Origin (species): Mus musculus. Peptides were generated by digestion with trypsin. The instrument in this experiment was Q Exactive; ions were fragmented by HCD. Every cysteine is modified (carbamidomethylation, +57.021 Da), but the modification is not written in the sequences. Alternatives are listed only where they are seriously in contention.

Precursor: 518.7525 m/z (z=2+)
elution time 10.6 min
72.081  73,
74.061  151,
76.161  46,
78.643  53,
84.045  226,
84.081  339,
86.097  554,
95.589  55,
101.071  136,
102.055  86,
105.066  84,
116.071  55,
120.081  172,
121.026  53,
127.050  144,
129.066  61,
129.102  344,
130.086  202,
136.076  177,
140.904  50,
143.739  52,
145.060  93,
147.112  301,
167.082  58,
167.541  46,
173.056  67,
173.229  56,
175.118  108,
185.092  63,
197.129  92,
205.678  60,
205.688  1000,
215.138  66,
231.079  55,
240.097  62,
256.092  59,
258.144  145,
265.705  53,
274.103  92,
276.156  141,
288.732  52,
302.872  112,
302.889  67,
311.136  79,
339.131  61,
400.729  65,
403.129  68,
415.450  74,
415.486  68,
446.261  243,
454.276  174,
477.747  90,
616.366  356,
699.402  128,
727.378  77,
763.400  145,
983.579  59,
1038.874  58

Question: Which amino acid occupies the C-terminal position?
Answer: Lysine (K)

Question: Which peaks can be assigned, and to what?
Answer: imm(V) = 72.081, imm(T) = 74.061, imm(E-H2O) = 84.045, imm(K-NH3) = 84.081, imm(L/I) = 86.097, imm(E) = 102.055, y1-H2O = 129.102, y1-NH3 = 130.086, a2 = 145.060, y1 = 147.112, b2 = 173.056, b3-H2O = 256.092, y2-H2O = 258.144, b3 = 274.103, y2 = 276.156, b4-H2O = 403.129, y4 = 446.261, y6 = 616.366, y7-CH4SO = 699.402, y7 = 763.400

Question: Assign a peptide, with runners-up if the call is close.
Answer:
#1 GDTM[Oxidation]VAGLEK: 99%